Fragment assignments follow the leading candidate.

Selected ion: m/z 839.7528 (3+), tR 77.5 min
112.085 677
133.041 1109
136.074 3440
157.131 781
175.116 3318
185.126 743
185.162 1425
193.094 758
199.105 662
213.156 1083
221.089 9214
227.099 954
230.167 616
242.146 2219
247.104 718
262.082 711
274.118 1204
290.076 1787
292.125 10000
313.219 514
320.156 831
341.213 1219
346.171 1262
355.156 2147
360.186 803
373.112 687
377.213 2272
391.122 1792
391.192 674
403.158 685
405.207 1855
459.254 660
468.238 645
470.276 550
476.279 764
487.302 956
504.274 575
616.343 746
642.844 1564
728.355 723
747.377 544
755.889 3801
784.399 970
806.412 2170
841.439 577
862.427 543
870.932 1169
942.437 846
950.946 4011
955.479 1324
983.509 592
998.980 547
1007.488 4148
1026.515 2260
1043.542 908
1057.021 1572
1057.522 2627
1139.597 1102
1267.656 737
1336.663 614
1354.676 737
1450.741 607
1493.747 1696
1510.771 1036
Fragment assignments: [(175.116, "y1"), (487.302, "y4"), (616.343, "y5"), (1043.542, "y9"), (642.844, "y11 2+"), (1510.771, "y13"), (755.889, "y13 2+"), (806.412, "y14 2+"), (870.932, "y15 2+"), (950.946, "y16 2+"), (1057.021, "y18 2+"), (221.089, "b2"), (292.125, "b3"), (405.207, "b4"), (504.274, "b5"), (470.276, "y4-NH3"), (728.355, "y6-NH3"), (841.439, "y7-NH3"), (955.479, "y8-NH3"), (1026.515, "y9-NH3"), (1139.597, "y10-NH3"), (1267.656, "y11-NH3"), (1493.747, "y13-NH3"), (747.377, "y13-NH3 2+"), (862.427, "y15-NH3 2+"), (942.437, "y16-NH3 2+"), (998.980, "y17-NH3 2+"), (274.118, "b3-H2O"), (193.094, "a2"), (377.213, "a4"), (476.279, "a5"), (157.131, "int. AL-CO"), (185.126, "int. AL"), (185.162, "int. LV-CO"), (199.105, "int. TP"), (213.156, "int. LV"), (227.099, "int. PE"), (242.146, "int. QI"), (262.082, "int. C(cam)E-CO"), (290.076, "int. C(cam)E"), (341.213, "int. GALV"), (355.156, "int. PEQ"), (373.112, "int. C(cam)ET-H2O"), (391.122, "int. C(cam)ET"), (403.158, "int. IC(cam)E"), (468.238, "int. PEQI"), (112.085, "immonium R-NH3"), (133.041, "immonium C(cam)"), (136.074, "immonium Y"), (1057.522, "y18 2+ isotope")]
Assignment: YGALVIC(cam)ETPEQIANLEEVGRR - 99%
PTMs: carbamidomethylation on C7
Chemical formula: C108H177N31O36S
Error: -13.0 ppm
Matched intensity: 86%
Cleavages seen: 13 of 21
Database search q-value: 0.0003
Protein's organism: Mus musculus
Observed mass: 2516.237 Da

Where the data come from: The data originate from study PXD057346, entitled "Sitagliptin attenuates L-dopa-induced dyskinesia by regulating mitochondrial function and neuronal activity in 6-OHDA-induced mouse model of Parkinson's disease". Taxonomy: Mus musculus. The study tests whether sitagliptin, an antidiabetic drug, reduces L-dopa-induced dyskinesia in a mouse model of Parkinson's disease made by unilateral 6-OHDA lesion. Lesioned mice received L-dopa with vehicle or with sitagliptin for 11 days, and striatal proteomes were compared by TMT 11-plex labelling with high-pH fractionation. Proteolysis was carried out with trypsin. Note that the data were acquired on Orbitrap Exploris 240 with HCD fragmentation.